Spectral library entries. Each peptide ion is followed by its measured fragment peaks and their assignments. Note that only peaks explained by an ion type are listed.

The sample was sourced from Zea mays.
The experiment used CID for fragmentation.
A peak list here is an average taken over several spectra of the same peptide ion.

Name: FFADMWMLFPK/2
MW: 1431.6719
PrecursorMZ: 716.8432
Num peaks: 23
244.1606 22 y2
267.1431 63 a2
295.1373 36 b2
334.1320 13 internal FAD
366.1757 13 b3
391.2270 34 y3
431.2005 9 internal WML
433.1480 9 internal DMW
481.1991 24 b4
504.1820 8 internal ADMW
504.3088 21 y4
564.1837 9 internal DMWM
612.2356 12 b5
635.3472 37 y5
770.3181 7 a6
798.3164 12 b6
821.4248 60 y6
929.3523 11 b7
952.4651 35 y7
1042.4407 11 b8
1067.4904 55 y8
1138.5277 100 y9
1285.5955 14 y10
ID confidence: near certain

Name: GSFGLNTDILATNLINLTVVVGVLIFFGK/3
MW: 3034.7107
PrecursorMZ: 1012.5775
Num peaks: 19
434.2307 14 a5
462.2266 16 b5
498.2613 30 y4
576.2674 24 b6
611.3465 31 y5
677.3180 16 b7
724.4268 35 y6
792.3410 18 b8
823.4924 33 y7
880.5144 100 y8
887.4203 12 b9-H2O
888.4026 12 b9-NH3
905.4264 25 b9
979.5821 56 y9
1018.5100 20 b10
1078.6512 63 y10
1089.5377 14 b11
1177.7153 28 y11
1278.7596 21 y12
ID confidence: near certain

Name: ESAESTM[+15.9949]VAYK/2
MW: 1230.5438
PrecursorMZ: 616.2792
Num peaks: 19
310.1671 13 y2
336.1137 9 internal STM[+15.9949]
381.2047 29 y3
399.1416 15 b4-H2O
480.2729 19 y4
563.3021 7 y5-CH4SO
627.3047 31 y5
664.3491 9 y6-CH4SO
728.3548 48 y6
751.3866 25 y7-CH4SO
815.3844 100 y7
833.3217 8 b8-H2O
880.4297 18 y8-CH4SO
922.3674 7 b9
926.4150 10 y8-H2O
944.4259 50 y8
951.4612 11 y9-CH4SO
952.4694 13 y9-CH4SO isotope
1015.4650 32 y9
ID confidence: near certain

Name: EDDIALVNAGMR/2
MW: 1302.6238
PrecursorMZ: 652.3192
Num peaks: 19
342.0881 27 b3-H2O
360.1019 23 b3
363.1742 8 y3
434.2119 7 y4
445.1842 16 a4
455.1651 12 b4-H2O
473.1854 13 b4
526.2033 28 b5-H2O
531.2174 8 y5-NH3
544.2128 21 b5
548.2561 31 y5
629.3086 11 a6
647.3188 54 y6
657.3027 7 b6
760.4015 60 y7
831.4358 100 y8
944.5341 8 y9
1059.5490 10 y10
1060.5461 11 y10 isotope
ID confidence: near certain